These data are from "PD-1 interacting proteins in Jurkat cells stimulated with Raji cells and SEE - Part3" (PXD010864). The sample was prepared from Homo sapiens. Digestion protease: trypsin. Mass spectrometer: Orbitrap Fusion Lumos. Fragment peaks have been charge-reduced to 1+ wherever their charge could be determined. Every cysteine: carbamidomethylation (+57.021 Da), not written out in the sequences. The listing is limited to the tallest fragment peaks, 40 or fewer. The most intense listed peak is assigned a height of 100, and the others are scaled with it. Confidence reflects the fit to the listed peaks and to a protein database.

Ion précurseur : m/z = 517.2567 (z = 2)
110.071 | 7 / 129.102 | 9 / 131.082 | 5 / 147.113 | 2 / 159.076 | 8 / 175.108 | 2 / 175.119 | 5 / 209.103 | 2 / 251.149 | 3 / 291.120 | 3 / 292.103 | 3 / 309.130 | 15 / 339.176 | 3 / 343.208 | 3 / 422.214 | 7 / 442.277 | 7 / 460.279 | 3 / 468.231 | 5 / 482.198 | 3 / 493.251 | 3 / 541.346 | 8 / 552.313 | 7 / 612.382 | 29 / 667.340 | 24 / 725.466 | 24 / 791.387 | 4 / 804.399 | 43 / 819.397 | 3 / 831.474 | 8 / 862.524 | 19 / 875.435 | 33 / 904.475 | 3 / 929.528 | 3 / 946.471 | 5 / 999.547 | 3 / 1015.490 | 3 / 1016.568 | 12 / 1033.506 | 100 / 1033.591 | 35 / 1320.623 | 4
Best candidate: SAAHDYTLR (99%)
PTMs: none
Molecular formula: C44H68N14O15
Calculated monoisotopic mass: 1032.4989 Da
Error: -0.0 ppm
Intensity explained: 51%
Source protein: Tyrosine-protein phosphatase non-receptor type 11 (PTPN11, Q06124)
Species: Homo sapiens
Precursor neutral mass: 1032.499 Da
Termini: one end was not made by the enzyme
Residues the ladder does not order: Y6-L8
Peak annotations: Imm-H (110.071), a2 (131.082), b2 (159.076), y1 (175.119), b5 (482.198), y4 (552.313), y5 (667.340), y6 (804.399), y7 (875.435), y8 (946.471), precursor (1033.506)